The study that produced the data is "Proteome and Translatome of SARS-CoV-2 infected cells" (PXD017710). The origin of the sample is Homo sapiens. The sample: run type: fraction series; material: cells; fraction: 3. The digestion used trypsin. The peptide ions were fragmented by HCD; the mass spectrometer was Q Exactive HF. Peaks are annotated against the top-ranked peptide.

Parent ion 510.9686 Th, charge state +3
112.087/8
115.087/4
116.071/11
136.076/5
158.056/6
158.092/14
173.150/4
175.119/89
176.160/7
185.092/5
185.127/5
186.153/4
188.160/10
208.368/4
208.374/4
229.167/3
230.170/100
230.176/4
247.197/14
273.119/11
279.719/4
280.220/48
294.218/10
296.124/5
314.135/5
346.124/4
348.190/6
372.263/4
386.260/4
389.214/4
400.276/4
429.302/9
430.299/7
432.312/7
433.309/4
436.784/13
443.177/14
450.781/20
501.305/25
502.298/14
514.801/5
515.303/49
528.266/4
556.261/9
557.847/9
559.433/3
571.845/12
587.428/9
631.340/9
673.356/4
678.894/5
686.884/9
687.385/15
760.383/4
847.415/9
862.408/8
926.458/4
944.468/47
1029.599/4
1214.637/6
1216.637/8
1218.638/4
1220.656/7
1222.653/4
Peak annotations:
whole tag	230.17
y1	175.12
b5++	515.30
y8	944.47
b4++	450.78
int PSEE	443.18
y4	502.30
y1-NH3	158.09
b6++	571.85
y2-NH3	273.12
b1++	294.22
y7	847.42
b1	587.43
int PSEEL	556.26
y5	631.34
imm(R-NH3)	112.09
b8++	678.89
int PSE	314.14
int PSE-H2O	296.12
int PS	185.09
y8-H2O	926.46
y3	389.21
b3++	386.26
b5	1029.60
y6	760.38
int SEE	346.12
a1	559.43
Possible peptides:
1. (tmt)-K(tmt)PSEELVDR [confident]
Elemental formula: C61[13C]8H117N15[15N]2O21
Monoisotopic mass: 1529.8819 Da
Source protein: Sulfotransferase 1E1 (SULT1E1, P49888)
Location: 213-221
Protein's organism: Homo sapiens
Measured neutral mass: 1529.884 Da